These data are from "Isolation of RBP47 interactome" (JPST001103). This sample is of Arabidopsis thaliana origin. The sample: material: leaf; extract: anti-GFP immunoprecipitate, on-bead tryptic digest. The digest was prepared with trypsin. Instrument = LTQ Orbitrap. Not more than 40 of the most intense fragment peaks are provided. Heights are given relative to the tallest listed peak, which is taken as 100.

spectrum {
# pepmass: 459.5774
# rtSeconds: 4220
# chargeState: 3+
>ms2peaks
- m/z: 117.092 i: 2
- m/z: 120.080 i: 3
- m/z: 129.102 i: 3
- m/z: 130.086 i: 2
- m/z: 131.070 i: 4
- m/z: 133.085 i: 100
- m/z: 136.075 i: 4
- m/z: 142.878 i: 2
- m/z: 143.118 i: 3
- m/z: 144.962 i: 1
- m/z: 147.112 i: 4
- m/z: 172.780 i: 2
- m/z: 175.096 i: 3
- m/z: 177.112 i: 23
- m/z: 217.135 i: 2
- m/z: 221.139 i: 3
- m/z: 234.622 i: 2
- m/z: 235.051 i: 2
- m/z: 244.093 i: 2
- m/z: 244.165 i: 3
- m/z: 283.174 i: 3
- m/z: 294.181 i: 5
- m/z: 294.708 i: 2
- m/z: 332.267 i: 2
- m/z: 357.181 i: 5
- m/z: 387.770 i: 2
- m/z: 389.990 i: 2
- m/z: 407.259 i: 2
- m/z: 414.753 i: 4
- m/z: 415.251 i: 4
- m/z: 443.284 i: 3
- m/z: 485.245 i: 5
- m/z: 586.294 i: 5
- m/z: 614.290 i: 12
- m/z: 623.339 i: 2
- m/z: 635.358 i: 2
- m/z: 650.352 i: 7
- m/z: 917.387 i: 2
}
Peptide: AREQELNELFK (very high)
Molecular formula: C60H97N17O20
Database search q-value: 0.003
Order not fixed by the main ion series: A1-Q4, N7-E8
Ion assignments:
120.08	immonium F
129.10	y(1)-H2O
130.09	y(1)-NH3
147.11	y(1)
294.18	y(2)
407.26	y(3)
485.25	b(4)
586.29	a(5)
614.29	b(5)
650.35	y(5)